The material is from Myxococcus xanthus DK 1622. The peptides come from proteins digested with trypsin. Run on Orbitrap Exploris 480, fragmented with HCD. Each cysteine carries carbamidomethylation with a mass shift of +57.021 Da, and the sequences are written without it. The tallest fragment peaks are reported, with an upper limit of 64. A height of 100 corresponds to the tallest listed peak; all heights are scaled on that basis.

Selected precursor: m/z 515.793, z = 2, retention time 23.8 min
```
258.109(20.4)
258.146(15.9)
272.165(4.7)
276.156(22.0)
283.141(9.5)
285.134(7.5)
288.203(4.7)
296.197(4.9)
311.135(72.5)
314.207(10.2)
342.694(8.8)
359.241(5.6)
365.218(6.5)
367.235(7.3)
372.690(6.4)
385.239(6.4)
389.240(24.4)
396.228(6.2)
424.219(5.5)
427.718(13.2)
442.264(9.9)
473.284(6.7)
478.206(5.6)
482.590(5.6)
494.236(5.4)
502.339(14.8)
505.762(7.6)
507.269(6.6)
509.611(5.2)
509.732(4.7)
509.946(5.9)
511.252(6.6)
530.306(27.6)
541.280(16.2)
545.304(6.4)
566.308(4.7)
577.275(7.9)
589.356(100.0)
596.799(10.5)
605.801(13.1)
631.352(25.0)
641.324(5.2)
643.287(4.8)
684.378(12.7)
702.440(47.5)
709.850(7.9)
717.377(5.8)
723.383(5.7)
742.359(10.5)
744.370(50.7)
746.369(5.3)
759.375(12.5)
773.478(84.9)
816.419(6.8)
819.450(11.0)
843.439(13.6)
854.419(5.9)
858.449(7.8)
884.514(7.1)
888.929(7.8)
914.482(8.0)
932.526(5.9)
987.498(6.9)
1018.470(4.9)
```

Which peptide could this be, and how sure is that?
EQALSLLEK 0.99

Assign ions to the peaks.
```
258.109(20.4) [b2]
258.146(15.9) [y2-H2O]
272.165(4.7) [?]
276.156(22.0) [y2]
283.141(9.5) [?]
285.134(7.5) [?]
288.203(4.7) [?]
296.197(4.9) [internal LSL-H2O]
311.135(72.5) [b3-H2O]
314.207(10.2) [internal LSL]
342.694(8.8) [?]
359.241(5.6) [?]
365.218(6.5) [?]
367.235(7.3) [?]
372.690(6.4) [?]
385.239(6.4) [?]
389.240(24.4) [y3]
396.228(6.2) [?]
424.219(5.5) [b4-H2O]
427.718(13.2) [?]
442.264(9.9) [y8-H2O++]
473.284(6.7) [?]
478.206(5.6) [?]
482.590(5.6) [?]
494.236(5.4) [?]
502.339(14.8) [?]
505.762(7.6) [?]
507.269(6.6) [?]
509.611(5.2) [?]
509.732(4.7) [?]
509.946(5.9) [?]
511.252(6.6) [b5-H2O]
530.306(27.6) [?]
541.280(16.2) [?]
545.304(6.4) [?]
566.308(4.7) [?]
577.275(7.9) [?]
589.356(100.0) [y5]
596.799(10.5) [?]
605.801(13.1) [?]
631.352(25.0) [?]
641.324(5.2) [?]
643.287(4.8) [?]
684.378(12.7) [?]
702.440(47.5) [y6]
709.850(7.9) [?]
717.377(5.8) [?]
723.383(5.7) [?]
742.359(10.5) [?]
744.370(50.7) [?]
746.369(5.3) [?]
759.375(12.5) [?]
773.478(84.9) [y7]
816.419(6.8) [?]
819.450(11.0) [?]
843.439(13.6) [?]
854.419(5.9) [?]
858.449(7.8) [?]
884.514(7.1) [y8-NH3]
888.929(7.8) [?]
914.482(8.0) [?]
932.526(5.9) [?]
987.498(6.9) [?]
1018.470(4.9) [?]
```

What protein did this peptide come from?
Protein tyrosine phosphatase (MXAN_1963, Q1DAX5), residues 292 to 300.